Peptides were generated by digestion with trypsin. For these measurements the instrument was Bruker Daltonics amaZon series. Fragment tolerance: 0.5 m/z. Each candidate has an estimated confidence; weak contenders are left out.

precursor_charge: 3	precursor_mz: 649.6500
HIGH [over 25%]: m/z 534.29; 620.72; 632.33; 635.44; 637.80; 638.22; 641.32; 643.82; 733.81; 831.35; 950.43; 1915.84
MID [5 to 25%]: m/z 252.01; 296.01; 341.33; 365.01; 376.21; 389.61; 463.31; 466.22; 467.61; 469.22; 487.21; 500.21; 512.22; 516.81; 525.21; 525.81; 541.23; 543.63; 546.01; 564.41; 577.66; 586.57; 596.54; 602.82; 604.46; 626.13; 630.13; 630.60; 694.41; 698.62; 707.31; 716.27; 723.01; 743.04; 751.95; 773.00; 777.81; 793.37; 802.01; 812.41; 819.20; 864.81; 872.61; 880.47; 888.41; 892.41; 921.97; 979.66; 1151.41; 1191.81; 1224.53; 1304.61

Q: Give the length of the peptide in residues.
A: A total of 19 residues.

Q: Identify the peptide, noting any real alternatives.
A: NGNC(cam)NLASHVSSATASTQK [99%]

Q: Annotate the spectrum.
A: 376.21 (y3), 463.31 (y4), 635.44 (y6), 793.37 (y8), 880.47 (y9), 979.66 (y10), 638.22 (y13^2+), 694.41 (y14^2+), 888.41 (y17^2+), 577.66 (b11^2+), 707.31 (b14^2+), 743.04 (b15^2+), 950.43 (b9-H2O), 525.21 (b10-H2O^2+), 698.62 (b14-H2O^2+), 733.81 (b15-H2O^2+), 716.27 (a7), 534.29 (y5 or b10^2+), 831.35 (b8 or y16^2+), 643.82 (precursor-H2O^3+)

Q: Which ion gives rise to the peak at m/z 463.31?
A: The peak at m/z 463.31 is y4: the last 4 residues (STQK), charge 1+.

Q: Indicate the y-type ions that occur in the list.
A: y3, y4, y6, y8, y9, y10, y13, y14 and y17.

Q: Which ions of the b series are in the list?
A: b11, b14 and b15.